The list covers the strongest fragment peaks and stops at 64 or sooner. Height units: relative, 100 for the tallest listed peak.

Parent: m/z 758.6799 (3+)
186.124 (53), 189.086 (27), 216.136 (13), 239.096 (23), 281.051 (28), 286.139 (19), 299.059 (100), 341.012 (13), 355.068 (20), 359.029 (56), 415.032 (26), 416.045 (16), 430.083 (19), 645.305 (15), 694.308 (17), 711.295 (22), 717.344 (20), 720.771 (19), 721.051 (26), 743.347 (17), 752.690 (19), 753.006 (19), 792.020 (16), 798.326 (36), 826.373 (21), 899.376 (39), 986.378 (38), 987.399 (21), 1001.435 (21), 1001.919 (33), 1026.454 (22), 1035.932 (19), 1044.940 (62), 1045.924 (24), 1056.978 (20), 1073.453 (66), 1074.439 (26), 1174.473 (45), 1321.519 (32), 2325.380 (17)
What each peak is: 186.124 = b2, 711.295 = y6, 752.690 = prec-18^3, 753.006 = prec-17^3, 798.326 = y7, 899.376 = y8, 986.378 = y9, 1001.435 = y18^2, 1035.932 = y19-18^2, 1044.940 = y19^2, 1073.453 = y10, 1074.439 = y10 M+1, 1174.473 = y11, 1321.519 = y12
Likeliest peptide: GKSSSYSKQFTSSTSYNRGDS - 90%
Mods: none | Molecular formula: C94H144N28O38 | Theoretical neutral mass: 2273.0196 Da | Explained intensity: 44% | Cleavages seen: 9 of 20 | Order not shown by the fragments: G1-K2, S4-Q9, Y16-S21

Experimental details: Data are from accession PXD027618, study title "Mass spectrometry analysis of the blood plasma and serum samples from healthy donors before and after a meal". Source organism: Homo sapiens. Recorded for this sample: material: blood serum; clinical group: healthy; extract: endogenous peptides (below 10 kDa ultrafiltrate, C18 desalted). Undigested sample; no protease applied. Spectra from Q Exactive HF.